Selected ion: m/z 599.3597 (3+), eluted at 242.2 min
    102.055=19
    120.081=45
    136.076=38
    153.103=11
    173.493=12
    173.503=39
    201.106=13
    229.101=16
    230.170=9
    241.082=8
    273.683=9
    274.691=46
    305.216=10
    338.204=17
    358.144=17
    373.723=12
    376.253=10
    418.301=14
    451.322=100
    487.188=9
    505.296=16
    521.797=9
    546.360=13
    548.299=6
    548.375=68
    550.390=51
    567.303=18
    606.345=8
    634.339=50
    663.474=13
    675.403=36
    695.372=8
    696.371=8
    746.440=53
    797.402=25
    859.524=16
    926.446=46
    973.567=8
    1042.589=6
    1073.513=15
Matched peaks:
y1+ +K[+304.2071] 451.322
y2+ +V 550.390
y3+ +L 663.474
b1+ +[+304.2071]-I 418.301
b2+ +Q 546.360
b3+ +E 675.403
b4+ +A 746.440
b5+ +L 859.524
b6+ +N 973.567
Imm-E 102.055
whole tag 305.216
Leading candidate: [+304.2071]-IQEALNC[+57.0215]LVK[+304.2071] (99%)
Elemental formula: C67[13C]14H140N16[15N]4O22S; Monoisotopic mass: 1795.0523 Da; Cleavages seen: 9 of 9; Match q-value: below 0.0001; Source protein: DNA excision repair protein ERCC-6-like (Ercc6l, Q8BHK9); Residues: 1207-1216; Species: Mus musculus; Observed mass: 1795.057 Da
Probably mixed in: [+304.2071]-AEEYEFLTPMEEAPK[+304.2071]/4 at m/z 598.81, with b2+ 505.296, y2+ 548.375, b3+ 634.339, b4+ 797.402, b5+ 926.446, b6+ 1073.513

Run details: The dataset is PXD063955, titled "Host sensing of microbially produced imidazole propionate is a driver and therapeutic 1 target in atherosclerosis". Sample source (organism): Mus musculus. Proteolysis: trypsin. Instrument: Orbitrap Fusion (fragmentation by HCD).